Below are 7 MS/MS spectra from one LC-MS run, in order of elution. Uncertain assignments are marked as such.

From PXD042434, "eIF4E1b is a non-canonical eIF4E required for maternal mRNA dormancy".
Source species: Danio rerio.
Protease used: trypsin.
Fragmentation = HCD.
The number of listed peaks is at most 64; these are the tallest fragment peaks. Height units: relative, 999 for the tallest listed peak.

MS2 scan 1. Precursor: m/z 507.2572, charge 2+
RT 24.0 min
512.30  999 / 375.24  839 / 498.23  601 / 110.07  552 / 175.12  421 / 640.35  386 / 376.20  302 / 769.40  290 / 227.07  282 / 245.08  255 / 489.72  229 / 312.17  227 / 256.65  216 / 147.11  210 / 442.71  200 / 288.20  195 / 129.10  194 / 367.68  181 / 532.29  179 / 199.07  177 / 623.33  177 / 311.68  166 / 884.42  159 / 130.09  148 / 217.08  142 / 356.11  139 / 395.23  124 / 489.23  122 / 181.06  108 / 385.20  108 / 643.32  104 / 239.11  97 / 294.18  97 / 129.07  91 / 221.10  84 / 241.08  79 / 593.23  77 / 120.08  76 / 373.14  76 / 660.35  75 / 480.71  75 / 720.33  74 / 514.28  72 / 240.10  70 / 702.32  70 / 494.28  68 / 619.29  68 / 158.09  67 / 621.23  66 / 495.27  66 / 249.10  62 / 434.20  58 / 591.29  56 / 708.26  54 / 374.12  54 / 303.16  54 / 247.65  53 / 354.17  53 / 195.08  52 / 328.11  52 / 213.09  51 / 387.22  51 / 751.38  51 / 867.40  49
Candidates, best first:
  EE(-h2o)LQHTFK (45%)
  E(-h2o)ELQHTFK (45%)
The fragments leave the site open.
Fragment matches (first sequence): imm H 110.07; y1 147.11; y1-H2O 129.10; y4 532.29; y1-NH3 130.09; y3 395.23; y5-NH3 643.32; y2 294.18; b2 241.08; imm F 120.08; y5 660.35; b6 720.33; y4-H2O 514.28; b6-H2O 702.32; b5 619.29; b7(2+) 434.20; a5 591.29; b3 354.17; a2 213.09; y6(2+) 387.22; b7 867.40

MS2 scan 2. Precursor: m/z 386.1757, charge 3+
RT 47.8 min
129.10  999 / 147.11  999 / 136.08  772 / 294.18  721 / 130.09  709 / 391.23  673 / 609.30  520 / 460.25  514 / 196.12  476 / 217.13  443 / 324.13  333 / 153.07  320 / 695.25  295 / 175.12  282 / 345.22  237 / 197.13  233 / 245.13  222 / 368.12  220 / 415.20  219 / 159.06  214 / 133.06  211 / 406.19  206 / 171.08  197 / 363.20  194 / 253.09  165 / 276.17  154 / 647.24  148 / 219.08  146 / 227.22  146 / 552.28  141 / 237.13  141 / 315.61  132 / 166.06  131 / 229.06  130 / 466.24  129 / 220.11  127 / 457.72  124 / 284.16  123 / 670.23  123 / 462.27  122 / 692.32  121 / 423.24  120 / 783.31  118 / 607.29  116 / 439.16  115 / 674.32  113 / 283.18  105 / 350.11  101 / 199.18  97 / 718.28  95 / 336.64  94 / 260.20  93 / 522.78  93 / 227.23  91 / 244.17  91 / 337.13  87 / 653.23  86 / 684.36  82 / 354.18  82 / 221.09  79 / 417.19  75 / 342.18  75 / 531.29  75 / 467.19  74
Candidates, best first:
  D(-h2o)MVHDDAPFK (85%)
  something unlisted (15%)
Intensity explained: 43% | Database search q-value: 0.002
Fragment matches: y1-H2O 129.10; y1 147.11; y2 294.18; y1-NH3 130.09; y3 391.23; y3(2+) 196.12; b6 695.25; internal-HDD 368.12; y7(2+) 415.20; y7-H2O(2+) 406.19; y2-H2O 276.17; b2 229.06; y4 462.27; y6 692.32; internal-HDDA 439.16; y6-H2O 674.32; internal-VHDD 467.19

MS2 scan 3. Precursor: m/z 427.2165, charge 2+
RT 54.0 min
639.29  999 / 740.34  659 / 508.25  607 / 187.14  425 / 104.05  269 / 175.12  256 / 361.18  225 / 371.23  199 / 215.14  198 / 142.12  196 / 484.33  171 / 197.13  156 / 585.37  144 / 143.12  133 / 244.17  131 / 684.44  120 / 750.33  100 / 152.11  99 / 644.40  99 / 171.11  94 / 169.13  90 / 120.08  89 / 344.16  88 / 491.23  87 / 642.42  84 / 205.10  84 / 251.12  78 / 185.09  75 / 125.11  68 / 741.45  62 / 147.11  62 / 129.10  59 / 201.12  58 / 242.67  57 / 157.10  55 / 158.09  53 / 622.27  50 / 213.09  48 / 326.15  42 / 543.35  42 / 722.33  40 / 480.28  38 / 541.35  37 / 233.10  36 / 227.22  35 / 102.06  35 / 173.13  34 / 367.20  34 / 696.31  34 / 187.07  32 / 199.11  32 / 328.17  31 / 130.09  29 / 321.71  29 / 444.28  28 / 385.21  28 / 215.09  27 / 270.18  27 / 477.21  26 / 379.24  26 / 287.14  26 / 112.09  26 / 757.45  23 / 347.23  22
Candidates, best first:
  LTMFGER (99%)
Intensity explained: 61% | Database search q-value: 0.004 | Cleavage: one end was not made by the enzyme
Fragment matches: y5 639.29; y6 740.34; y4 508.25; a2 187.14; imm M 104.05; y1 175.12; y3 361.18; b2 215.14; b2-H2O 197.13; imm F 120.08; y3-NH3 344.16; y4-NH3 491.23; internal-TM-CO 205.10; y1-NH3 158.09; y5-NH3 622.27; y6-H2O 722.33; internal-TM 233.10; imm E 102.06; internal-GE 187.07; b3-H2O 328.17; internal-TM-H2O 215.09; y2-NH3 287.14; imm R-NH3 112.09

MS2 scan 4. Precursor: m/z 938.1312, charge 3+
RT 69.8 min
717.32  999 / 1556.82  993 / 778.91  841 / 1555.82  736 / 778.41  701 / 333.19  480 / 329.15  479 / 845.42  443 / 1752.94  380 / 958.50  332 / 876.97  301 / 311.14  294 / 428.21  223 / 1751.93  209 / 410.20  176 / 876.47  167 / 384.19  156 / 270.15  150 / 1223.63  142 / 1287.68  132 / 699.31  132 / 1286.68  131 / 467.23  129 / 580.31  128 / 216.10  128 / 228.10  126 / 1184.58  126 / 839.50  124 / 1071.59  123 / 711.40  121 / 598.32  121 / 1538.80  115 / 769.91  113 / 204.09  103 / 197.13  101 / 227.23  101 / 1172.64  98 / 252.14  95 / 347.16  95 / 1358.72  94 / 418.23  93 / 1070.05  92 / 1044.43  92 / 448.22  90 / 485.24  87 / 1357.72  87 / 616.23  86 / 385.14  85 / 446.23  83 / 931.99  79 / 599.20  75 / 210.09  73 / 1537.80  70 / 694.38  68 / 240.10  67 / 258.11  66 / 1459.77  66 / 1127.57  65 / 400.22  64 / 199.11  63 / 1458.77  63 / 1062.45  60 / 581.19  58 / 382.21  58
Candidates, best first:
  ASSTVNNGN(deam)SQPVPTANTIIKPGDDWK (45%)
  ASSTVNN(deam)GNSQPVPTANTIIKPGDDWK (30%)
  ASSTVNNGNSQ(deam)PVPTANTIIKPGDDWK (20%)
  ASSTVN(deam)NGNSQPVPTANTIIKPGDDWK (5%)
The fragments leave the site open.
Fragment matches (first sequence): y6 717.32; y14 13C 1556.82; y14(2+) 13C 778.91; y14 1555.82; y14(2+) 778.41; y2 333.19; b4-H2O 329.15; y7 845.42; y16 13C 1752.94; y8 958.50; y16(2+) 13C 876.97; b5-H2O 428.21; y16 1751.93; y16(2+) 876.47; internal-PTAN 384.19; internal-PTA 270.15; y11 13C 1287.68; y6-H2O 699.31; y11 1286.68; internal-PVPTAN 580.31; y3-NH3(2+) 216.10; b3-H2O 228.10; y9 1071.59; internal-PTANTI 598.32; y14-NH3 1538.80; y14-NH3(2+) 769.91; internal-PV 197.13; y10 1172.64; internal-PTA-H2O 252.14; b4 347.16; y12 13C 1358.72; a5 418.23; y20(2+) 1070.05; b11-NH3 1044.43; y3 448.22; internal-PTANT 485.24; y12 1357.72; internal-PGDD 385.14; b5 446.23; y17-NH3(2+) 931.99; y14-H2O 1537.80; y13 13C 1459.77; internal-ANTI 400.22; internal-PT 199.11; y13 1458.77

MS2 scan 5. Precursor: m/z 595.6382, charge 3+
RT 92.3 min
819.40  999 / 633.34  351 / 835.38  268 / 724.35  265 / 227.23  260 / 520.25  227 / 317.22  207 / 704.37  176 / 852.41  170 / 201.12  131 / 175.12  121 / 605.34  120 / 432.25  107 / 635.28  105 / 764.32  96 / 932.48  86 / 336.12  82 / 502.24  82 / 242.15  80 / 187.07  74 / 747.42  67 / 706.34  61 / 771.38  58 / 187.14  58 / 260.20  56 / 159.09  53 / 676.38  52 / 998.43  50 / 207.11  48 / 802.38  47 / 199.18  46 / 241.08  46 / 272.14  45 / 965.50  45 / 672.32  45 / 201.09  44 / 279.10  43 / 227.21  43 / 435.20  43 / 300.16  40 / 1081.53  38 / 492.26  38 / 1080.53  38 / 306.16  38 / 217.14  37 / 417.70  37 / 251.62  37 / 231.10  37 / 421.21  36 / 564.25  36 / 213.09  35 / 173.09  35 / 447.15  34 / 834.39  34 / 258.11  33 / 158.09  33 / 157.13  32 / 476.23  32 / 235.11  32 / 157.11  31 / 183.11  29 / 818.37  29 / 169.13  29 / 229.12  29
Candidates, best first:
  RDFTLADLQEYDGLK isolated at M+1 (99%)
Intensity explained: 70% | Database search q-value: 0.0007
Fragment matches: b7 819.40; b5 633.34; y7-NH3 835.38; y6 724.35; b4 520.25; y3 317.22; b6 704.37; y7 852.41; internal-DL-CO 201.12; a5 605.34; y4 432.25; b8 932.48; internal-YDG 336.12; b4-H2O 502.24; internal-LQ 242.15; internal-AD 187.07; y6-H2O 706.34; y2 260.20; a6 676.38; b7-NH3 802.38; b2 272.14; y8 965.50; internal-YD 279.10; internal-LAD 300.16; y9 13C 1081.53; a4 492.26; y9 1080.53; y7-H2O(2+) 417.70; b4-H2O(2+) 251.62; y7-H2O 834.39; internal-QE 258.11; internal-DL 229.12

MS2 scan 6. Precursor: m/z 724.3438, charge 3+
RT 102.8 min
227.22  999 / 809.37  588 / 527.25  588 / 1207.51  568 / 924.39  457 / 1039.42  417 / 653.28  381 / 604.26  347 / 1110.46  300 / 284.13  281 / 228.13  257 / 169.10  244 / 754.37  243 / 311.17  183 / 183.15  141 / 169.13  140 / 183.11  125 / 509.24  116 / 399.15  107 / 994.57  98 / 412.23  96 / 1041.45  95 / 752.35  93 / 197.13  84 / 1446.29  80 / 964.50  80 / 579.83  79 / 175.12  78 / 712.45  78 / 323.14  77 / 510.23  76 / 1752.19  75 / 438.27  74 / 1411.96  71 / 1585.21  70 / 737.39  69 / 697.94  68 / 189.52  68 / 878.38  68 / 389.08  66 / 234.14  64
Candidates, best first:
  LNPVNTDPLPADN[+0.9840]GVSELC[+45.9877]R (90%)
Fragment matches: y7 809.37; internal-PVNTD 527.25; y11 1207.51; y8 924.39; y9 1039.42; y5 653.28; y11(2+) 604.26; y10 1110.46; internal-PAD 284.13; b2 228.13; internal-PA 169.10; b7 754.37; internal-NPV 311.17; internal-PV-CO 169.13; internal-PADN[+0.9840] 399.15; y6 752.35; internal-PV 197.13; b9 964.50; y1 175.12

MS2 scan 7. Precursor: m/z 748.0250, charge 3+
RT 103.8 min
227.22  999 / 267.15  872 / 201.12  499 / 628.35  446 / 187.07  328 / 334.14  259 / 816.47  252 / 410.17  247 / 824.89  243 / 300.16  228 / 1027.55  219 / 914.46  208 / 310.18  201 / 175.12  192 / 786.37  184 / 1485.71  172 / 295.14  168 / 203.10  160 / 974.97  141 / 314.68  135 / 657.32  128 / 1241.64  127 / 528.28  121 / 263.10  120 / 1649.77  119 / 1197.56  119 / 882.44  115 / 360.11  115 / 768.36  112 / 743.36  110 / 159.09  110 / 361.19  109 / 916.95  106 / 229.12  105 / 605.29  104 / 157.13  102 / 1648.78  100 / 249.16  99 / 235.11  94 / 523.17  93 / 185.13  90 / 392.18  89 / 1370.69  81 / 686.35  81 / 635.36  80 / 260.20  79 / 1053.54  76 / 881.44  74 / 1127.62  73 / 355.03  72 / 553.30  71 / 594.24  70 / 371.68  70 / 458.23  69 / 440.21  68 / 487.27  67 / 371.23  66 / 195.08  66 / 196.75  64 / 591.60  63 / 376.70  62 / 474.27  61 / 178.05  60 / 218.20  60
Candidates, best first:
  FFDALYDEDVIKEEAFYK (99%)
Intensity explained: 45% | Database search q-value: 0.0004 | Cleavage: one end was not made by the enzyme
Fragment matches: a2 267.15; internal-FDA 334.14; b3 410.17; y13(2+) 824.89; internal-DAL 300.16; y8 1027.55; y7 914.46; y2 310.18; y6 786.37; y12 1485.71; b2 295.14; y5 657.32; y10 1241.64; y4 528.28; y13 13C 1649.77; internal-DED 360.11; y6-H2O 768.36; y12(2+) 743.36; y15(2+) 916.95; y13 1648.78; internal-YDED 523.17; internal-LYD 392.18; y11 1370.69; y14(2+) 881.44; internal-KEEA 458.23; internal-IKE 371.23